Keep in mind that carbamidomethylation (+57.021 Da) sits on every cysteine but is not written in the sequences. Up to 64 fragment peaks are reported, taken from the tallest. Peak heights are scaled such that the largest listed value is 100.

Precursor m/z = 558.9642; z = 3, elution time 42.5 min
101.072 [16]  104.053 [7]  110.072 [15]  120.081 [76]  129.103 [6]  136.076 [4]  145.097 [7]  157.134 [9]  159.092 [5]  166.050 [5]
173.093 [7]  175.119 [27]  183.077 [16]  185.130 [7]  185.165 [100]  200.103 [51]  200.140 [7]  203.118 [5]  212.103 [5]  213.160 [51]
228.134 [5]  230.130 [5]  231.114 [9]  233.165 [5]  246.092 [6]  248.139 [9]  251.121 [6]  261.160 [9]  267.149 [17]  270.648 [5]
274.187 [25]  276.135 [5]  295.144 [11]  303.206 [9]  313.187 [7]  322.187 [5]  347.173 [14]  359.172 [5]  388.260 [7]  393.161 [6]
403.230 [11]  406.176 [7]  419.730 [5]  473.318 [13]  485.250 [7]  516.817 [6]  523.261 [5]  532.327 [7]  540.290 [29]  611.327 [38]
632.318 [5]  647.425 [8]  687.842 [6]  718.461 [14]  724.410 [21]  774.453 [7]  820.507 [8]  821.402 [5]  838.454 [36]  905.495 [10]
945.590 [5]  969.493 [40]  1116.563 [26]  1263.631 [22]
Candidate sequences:
1. VLAQFFMNLAHEVR (99%)
Modified residues: none; Precursor mass error: -0.2 ppm; Residues the ladder does not order: V1-L2, A3-Q4
Fragment assignments: 101.072 Imm-Q, 104.053 Imm-M, 110.072 Imm-H, 120.081 Imm-F, 157.134 LA-CO internal, 175.119 y1, 185.130 LA internal, 185.165 a2, 200.103 AQ internal, 200.140 NL-CO internal, 213.160 b2, 228.134 NL internal, 246.092 MN internal, 248.139 QF-CO internal, 267.149 FF-CO internal, 270.648 y4++, 274.187 y2, 276.135 QF internal, 295.144 FF internal, 313.187 LAQ internal, 322.187 LAH internal, 347.173 AQF internal, 359.172 MNL internal, 393.161 FMN internal, 403.230 y3, 419.730 y7++, 485.250 y8++, 523.261 y4-NH3, 540.290 y4, 611.327 y5, 632.318 y10++, 724.410 y6, 838.454 y7, 969.493 y8, 1116.563 y9, 1263.631 y10

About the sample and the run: organism=Methylomonas sp. Recorded for this sample: strain: DH-1; material: cells; medium: nitrate mineral salts medium with 20% methane. Digestion protease: trypsin. Fragmentation was carried out by HCD, with Q Exactive Plus as the instrument.